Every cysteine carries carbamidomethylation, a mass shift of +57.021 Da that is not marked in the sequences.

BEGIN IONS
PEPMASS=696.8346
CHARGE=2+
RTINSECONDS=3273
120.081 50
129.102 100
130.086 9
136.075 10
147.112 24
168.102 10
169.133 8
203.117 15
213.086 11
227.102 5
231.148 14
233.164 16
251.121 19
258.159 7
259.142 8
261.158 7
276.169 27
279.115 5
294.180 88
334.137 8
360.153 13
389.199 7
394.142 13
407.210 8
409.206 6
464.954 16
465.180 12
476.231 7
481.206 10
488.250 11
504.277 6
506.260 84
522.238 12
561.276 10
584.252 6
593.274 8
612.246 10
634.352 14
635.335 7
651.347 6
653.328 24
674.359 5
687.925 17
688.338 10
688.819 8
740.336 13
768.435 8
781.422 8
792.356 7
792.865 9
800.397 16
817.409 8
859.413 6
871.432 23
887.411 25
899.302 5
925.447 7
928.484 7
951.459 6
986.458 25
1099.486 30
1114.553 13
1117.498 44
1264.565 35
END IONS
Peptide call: KFMDAFFPDFK, confident, 99%
Precursor error: -2.7 ppm
Bonds covered: 10 of 10
Taxon: Homo sapiens
Measured neutral mass: 1391.655 Da
Order taken from the database: none
Assigned peaks: 147.112 is y1+, 294.180 is y2+, 409.206 is y3+, 506.260 is y4+, 653.328 is y5+, 800.397 is y6+, 871.432 is y7+, 986.458 is y8+, 1117.498 is y9+, 1264.565 is y10+, 276.169 is b2+, 407.210 is b3+, 522.238 is b4+, 593.274 is b5+, 740.336 is b6+, 887.411 is b7+, 1099.486 is b9+, 129.102 is y1-H2O+, 130.086 is y1-NH3+, 488.250 is y4-H2O+, 258.159 is b2-H2O+, 259.142 is b2-NH3+, 389.199 is b3-H2O+, 859.413 is a7+, 213.086 is int. PD, 251.121 is int. FM-CO, 279.115 is int. FM, 334.137 is int. DAF, 360.153 is int. FPD, 394.142 is int. FMD, 465.180 is int. FMDA, 481.206 is int. DAFF, 120.081 is immonium F

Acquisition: Organism of origin: Homo sapiens. Frag. method: HCD.